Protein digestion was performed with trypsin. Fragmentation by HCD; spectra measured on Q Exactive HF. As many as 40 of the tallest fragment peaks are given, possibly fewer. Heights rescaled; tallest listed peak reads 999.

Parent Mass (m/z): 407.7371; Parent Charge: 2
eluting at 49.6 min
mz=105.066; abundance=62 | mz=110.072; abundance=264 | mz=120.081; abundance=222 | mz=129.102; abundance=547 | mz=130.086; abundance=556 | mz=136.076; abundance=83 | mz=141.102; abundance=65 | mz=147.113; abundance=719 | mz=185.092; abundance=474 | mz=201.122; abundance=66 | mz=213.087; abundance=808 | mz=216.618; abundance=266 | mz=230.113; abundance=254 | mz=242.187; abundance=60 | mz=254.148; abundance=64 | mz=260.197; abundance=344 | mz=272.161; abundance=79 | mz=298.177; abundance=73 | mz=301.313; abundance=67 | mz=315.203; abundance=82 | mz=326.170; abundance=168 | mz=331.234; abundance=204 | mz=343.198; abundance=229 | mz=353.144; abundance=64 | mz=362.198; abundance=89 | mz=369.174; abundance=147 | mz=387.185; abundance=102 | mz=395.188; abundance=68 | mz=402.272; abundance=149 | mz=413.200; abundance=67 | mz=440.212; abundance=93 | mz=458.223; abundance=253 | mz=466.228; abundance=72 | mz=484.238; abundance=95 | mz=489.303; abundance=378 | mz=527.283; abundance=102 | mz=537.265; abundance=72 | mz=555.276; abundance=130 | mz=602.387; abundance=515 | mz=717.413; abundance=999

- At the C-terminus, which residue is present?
  K = lysine.

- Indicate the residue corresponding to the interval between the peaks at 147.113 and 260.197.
  Spacing 113.084 -> leucine or isoleucine (L/I), residue mass 113.084.

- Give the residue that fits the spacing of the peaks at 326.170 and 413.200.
  The step is 87.030; serine (S) has residue mass 87.032 and matches it.

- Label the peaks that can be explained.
  147.113 [y1], 260.197 [y2], 331.234 [y3], 402.272 [y4], 489.303 [y5], 602.387 [y6], 717.413 [y7], 213.087 [b2], 326.170 [b3], 413.200 [b4], 484.238 [b5], 555.276 [b6], 129.102 [y1-18], 130.086 [y1-17], 242.187 [y2-18], 395.188 [b4-18], 466.228 [b5-18], 537.265 [b6-18], 185.092 [a2], 298.177 [a3], 527.283 [a6], 201.122 [int. LS], 230.113 [int. SAA], 254.148 [int. LSA-18], 272.161 [int. LSA], 343.198 [int. LSAA], 387.185 [int. DLSA]

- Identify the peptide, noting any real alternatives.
  PDLSAALK
Match confidence: probable
Could also be: ASLDALPK (unlikely)
Another sequence also explains some of the peaks.